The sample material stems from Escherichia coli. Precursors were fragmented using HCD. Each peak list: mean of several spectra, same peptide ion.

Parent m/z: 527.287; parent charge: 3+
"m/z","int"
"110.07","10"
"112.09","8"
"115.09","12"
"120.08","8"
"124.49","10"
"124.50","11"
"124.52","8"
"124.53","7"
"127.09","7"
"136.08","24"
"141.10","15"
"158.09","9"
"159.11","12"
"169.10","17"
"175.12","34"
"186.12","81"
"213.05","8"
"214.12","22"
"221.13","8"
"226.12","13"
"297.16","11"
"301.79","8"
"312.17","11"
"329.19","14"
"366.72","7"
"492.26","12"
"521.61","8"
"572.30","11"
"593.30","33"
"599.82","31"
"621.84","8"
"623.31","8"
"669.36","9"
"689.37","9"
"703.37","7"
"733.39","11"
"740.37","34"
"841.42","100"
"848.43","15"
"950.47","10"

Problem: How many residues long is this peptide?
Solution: A total of 13 residues.

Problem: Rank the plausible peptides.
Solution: PQRPPRPQGEVYR (99%)

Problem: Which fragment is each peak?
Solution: 175.12 -> y1, 623.31 -> y5, 848.43 -> y7, 599.82 -> y10++, 226.12 -> b2, 366.72 -> b6++, 572.30 -> b10++, 621.84 -> b11++, 703.37 -> b12++, 158.09 -> y1-NH3, 669.36 -> y11-NH3++, 521.61 -> p-NH3+++, 112.09 -> imm(R-NH3), 136.08 -> imm(Y)